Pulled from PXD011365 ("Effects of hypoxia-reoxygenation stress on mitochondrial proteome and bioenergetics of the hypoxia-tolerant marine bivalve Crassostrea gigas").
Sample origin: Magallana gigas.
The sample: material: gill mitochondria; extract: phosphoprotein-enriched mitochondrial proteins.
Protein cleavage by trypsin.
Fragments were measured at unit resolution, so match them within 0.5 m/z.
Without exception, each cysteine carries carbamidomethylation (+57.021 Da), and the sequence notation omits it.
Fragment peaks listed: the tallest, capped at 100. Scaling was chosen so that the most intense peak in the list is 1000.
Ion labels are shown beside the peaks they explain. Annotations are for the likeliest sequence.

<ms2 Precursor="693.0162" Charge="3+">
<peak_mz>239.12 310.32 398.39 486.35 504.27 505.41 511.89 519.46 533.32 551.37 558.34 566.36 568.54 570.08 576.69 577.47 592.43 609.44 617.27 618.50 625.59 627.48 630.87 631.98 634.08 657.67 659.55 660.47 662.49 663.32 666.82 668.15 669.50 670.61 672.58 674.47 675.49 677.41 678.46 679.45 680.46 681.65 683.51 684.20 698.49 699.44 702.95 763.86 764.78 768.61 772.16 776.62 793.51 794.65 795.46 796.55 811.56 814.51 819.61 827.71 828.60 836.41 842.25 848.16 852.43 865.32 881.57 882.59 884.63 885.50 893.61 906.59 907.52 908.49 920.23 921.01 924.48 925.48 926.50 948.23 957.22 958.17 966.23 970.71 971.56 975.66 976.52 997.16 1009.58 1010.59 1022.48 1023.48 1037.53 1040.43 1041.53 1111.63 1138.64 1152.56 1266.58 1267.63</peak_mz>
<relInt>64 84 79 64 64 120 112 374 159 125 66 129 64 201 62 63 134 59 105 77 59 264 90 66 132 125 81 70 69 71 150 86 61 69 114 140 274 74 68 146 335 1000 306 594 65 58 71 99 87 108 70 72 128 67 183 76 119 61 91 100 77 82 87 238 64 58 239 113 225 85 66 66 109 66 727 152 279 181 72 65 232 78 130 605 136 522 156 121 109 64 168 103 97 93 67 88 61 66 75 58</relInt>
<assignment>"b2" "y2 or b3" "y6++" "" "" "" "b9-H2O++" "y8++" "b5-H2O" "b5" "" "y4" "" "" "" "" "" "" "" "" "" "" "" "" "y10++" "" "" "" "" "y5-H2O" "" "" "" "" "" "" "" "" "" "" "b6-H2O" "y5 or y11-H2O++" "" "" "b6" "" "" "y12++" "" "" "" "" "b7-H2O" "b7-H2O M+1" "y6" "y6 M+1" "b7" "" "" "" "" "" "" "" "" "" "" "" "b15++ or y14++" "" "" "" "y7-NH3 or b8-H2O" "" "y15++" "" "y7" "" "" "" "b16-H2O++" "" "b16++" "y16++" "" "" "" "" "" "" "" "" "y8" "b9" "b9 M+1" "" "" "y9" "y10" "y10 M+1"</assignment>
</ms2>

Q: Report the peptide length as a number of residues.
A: Length: 17 residues.

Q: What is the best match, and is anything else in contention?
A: HTAIQFLNDLENDQKYK (99%)

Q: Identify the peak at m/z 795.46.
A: It is y6 at m/z 795.46: the last 6 residues (NDQKYK), charge 1+.

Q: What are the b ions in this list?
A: b2, b5, b6, b7, b9 and b16.